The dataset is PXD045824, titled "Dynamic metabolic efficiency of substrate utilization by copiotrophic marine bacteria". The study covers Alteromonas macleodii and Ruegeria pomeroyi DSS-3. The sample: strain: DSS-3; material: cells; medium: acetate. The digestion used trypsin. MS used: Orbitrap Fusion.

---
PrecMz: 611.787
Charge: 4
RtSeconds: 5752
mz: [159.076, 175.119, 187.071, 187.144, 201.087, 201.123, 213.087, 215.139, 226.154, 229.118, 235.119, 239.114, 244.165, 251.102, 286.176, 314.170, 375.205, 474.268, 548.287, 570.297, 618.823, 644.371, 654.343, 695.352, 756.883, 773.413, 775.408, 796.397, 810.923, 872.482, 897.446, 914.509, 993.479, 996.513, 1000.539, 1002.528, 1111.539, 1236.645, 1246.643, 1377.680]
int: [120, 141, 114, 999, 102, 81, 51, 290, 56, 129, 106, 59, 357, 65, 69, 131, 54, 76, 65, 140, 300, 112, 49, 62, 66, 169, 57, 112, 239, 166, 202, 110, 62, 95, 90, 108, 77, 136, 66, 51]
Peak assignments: 773.41 y7; 872.48 y8; 175.12 y1; 159.08 a2; 187.07 b2; 644.37 y6; 1000.54 y9; 474.27 y4; 756.88 y13^2
Assignment: ADYDQTHTPMFHQVEGLALDR [good, 90%]
Formula: C106H158N30O35S
Calculated monoisotopic mass: 2443.1227 Da
Matched intensity: 19%
Backbone bonds with an ion: 8 of 20
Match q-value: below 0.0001
Source protein: Phenylalanine--tRNA ligase alpha subunit (pheS, Q5LMG9)
Protein positions: 200-220
Observed mass: 2443.119 Da
Order not fixed by the main ion series: A1-D2, Y3-T8, P9-H12, G16-L17, A18-D20
Another precursor seems to contribute: TLAELAPHEAATLAAMPK (3+, m/z 612.33): 215.14 b2; 244.17 y2; 286.18 b3; 375.21 y3; 1002.53 y10; 1236.65 y12